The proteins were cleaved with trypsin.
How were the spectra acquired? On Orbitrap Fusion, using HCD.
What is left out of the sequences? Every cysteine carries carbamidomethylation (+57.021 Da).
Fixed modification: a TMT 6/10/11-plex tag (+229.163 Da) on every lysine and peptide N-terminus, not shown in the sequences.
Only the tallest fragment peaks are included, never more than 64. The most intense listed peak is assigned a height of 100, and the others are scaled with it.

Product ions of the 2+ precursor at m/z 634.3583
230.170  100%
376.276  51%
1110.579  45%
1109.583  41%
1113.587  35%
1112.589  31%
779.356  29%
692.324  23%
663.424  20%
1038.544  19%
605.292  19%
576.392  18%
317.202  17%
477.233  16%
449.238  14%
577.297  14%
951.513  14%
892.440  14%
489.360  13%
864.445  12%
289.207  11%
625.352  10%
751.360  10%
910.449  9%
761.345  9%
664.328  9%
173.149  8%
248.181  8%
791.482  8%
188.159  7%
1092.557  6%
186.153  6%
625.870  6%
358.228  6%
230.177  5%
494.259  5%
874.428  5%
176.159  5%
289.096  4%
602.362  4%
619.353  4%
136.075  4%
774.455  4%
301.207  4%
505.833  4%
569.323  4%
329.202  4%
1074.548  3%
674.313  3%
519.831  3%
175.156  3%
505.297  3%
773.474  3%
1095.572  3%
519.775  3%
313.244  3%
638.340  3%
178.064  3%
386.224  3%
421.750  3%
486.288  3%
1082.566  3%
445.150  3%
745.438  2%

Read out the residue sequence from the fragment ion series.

The neutral mass is 1266.702 Da for the 2+ precursor at m/z 634.3583.

y ladder from the C-terminus, baseline water + proton = 19.018:
y1 376.276: +357.258 = K(+229.16)
y2 489.360: +113.084 = L/I
y3 576.392: +87.032 = S
y4 663.424: +87.032 = S
y5 791.482: +128.058 = Q
y6 951.513: +160.031 = C(+57.02)
How far from the last y ion to MH+? 316.20 = S with the terminal +229.16

b ions in order from the N-terminus, measured from a proton (1.007):
b1 317.202: +316.195 = S with the terminal +229.16
b2 477.233: +160.031 = C(+57.02)
b3 605.292: +128.059 = Q
b4 692.324: +87.032 = S
b5 779.356: +87.032 = S
b6 892.440: +113.084 = L/I
What is left from the last b ion to MH+ less water: 357.26 = K(+229.16)

With a calculated mass of 1266.701 Da, SCQSSIK is the matched peptide. Caveat: nothing in these steps tells L from I.

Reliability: 85%
Also possible: SCQSSLK - 10%
Fragment annotation (top candidate):
376.28	y1
489.36	y2
576.39	y3
663.42	y4
791.48	y5
951.51	y6
317.20	b1
477.23	b2
605.29	b3
692.32	b4
779.36	b5
892.44	b6
773.47	y5-H2O
774.46	y5-NH3
674.31	b4-H2O
761.35	b5-H2O
874.43	b6-H2O
289.21	a1
449.24	a2
577.30	a3
664.33	a4
751.36	a5
864.45	a6
625.35	parent-H2O++
289.10	int. CQ
230.17	cleaved tag